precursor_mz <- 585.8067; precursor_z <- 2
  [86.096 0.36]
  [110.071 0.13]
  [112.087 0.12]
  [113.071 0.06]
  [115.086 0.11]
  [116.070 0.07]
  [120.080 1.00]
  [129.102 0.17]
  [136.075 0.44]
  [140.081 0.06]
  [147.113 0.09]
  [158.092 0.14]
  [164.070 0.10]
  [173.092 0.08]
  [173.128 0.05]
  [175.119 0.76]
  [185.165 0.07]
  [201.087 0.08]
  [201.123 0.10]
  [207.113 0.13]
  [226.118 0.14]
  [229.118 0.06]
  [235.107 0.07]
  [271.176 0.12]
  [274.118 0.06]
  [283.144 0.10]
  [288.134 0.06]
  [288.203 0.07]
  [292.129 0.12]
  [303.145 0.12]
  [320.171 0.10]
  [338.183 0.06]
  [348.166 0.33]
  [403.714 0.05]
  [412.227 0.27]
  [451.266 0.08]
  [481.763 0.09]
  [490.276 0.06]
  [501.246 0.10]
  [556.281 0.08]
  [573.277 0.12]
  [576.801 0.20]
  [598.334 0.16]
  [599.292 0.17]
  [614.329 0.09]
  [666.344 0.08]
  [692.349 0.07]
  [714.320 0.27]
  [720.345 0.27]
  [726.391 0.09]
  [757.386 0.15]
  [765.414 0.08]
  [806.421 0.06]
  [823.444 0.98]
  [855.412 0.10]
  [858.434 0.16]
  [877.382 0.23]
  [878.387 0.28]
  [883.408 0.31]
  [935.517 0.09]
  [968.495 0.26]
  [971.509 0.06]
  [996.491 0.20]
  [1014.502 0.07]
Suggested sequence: (fo)-YRPQFYLR, 0.85
Modifications: formylation on the N-terminus
Calculated monoisotopic mass: 1169.5982 Da
Precursor error: +0.6 ppm
Intensity explained: 65%
Backbone bonds with an ion: 7 of 7
Protein: Elongation factor Tu (tuf, A0A2G9IHV0)
Residues: 328-335
Organism: Prevotella intermedia
Residues the ladder does not order: none
Assignments: 175.119 -> y1 +R, 288.203 -> y2 +L, 451.266 -> y3 +Y, 598.334 -> y4 +F, 726.391 -> y5 +Q, 823.444 -> y6 +P, 412.227 -> y6 2+, 490.276 -> y7 2+ +R, 348.166 -> b2 +(fo)-YR, 573.277 -> b4 +PQ, 720.345 -> b5 +F, 883.408 -> b6 +Y, 996.491 -> b7 +L, 158.092 -> y1-NH3, 271.176 -> y2-NH3, 806.421 -> y6-NH3, 403.714 -> y6-NH3 2+, 481.763 -> y7-NH3 2+, 164.070 -> a1, 320.171 -> a2, 692.349 -> a5, 855.412 -> a6, 968.495 -> a7, 576.801 -> parent-H2O 2+, 226.118 -> int PQ, 86.096 -> imm. L/I, 112.087 -> imm. R-NH3, 120.080 -> imm. F, 136.075 -> imm. Y

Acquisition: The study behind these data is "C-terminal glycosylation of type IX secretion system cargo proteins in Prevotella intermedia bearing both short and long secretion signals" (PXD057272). Sample: Prevotella intermedia ATCC 25611 = DSM 20706. Sample details: strain: ATCC 25611; medium: brain-heart infusion and tryptic soy broth with hemin, vitamin K and cysteine; time: 24 h growth. Proteolysis was carried out with trypsin. Mass spectrometer used: Orbitrap Fusion Lumos.